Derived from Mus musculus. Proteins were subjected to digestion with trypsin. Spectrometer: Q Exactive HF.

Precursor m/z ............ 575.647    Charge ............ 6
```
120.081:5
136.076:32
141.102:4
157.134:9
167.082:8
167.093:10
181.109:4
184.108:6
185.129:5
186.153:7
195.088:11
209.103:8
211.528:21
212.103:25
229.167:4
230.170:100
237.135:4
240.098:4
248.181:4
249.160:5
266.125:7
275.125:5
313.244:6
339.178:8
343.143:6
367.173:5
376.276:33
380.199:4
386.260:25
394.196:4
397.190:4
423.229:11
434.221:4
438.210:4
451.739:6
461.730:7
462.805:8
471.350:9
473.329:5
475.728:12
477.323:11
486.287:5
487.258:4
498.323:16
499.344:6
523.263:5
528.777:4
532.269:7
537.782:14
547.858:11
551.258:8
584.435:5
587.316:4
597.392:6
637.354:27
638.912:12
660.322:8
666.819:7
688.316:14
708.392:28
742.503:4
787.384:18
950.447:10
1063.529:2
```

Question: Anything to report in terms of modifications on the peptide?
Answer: Yes, report a TMT 6/10/11-plex tag on K15, carbamidomethylation on C25 and a TMT 6/10/11-plex tag on K27.

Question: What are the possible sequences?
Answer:
- ALNDHHVYLEGTLLK[TMT6plex]PNMVTAGHAC[Carbamidomethyl]TK[TMT6plex]: 90%

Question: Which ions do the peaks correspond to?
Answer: 230.170 is cleaved tag; 376.276 is y1+; 136.076 is immonium Y; 708.392 is y4+; 637.354 is y3+; 212.103 is int(PN); 787.384 is b7+; 537.782 is y8++; 688.316 is b6+; 475.728 is b8++; 477.323 is y2+; 423.229 is y5++; 195.088 is int(GH); 950.447 is b8+; 167.093 is int(GH-CO); 471.350 is int(LK[TMT6plex]); 157.134 is a2+; 660.322 is a6+; 209.103 is int(HA); 551.258 is b5+; 532.269 is b9++; 266.125 is int(AGH); 666.819 is b12-H2O++; 184.108 is int(PN-CO); 343.143 is int(PNM); 451.739 is y6++; 584.435 is int(LLK[TMT6plex]); 275.125 is int(HH); 185.129 is b2+; 523.263 is b9-H2O++; 367.173 is int(TAGH); 181.109 is int(HA-CO); 394.196 is b7++; 587.316 is y9++; 487.258 is y7++; 237.135 is int(HV); 528.777 is y8-H2O++; 1063.529 is b9+

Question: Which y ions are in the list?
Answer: y1, y2, y3, y4, y5, y6, y7, y8 and y9.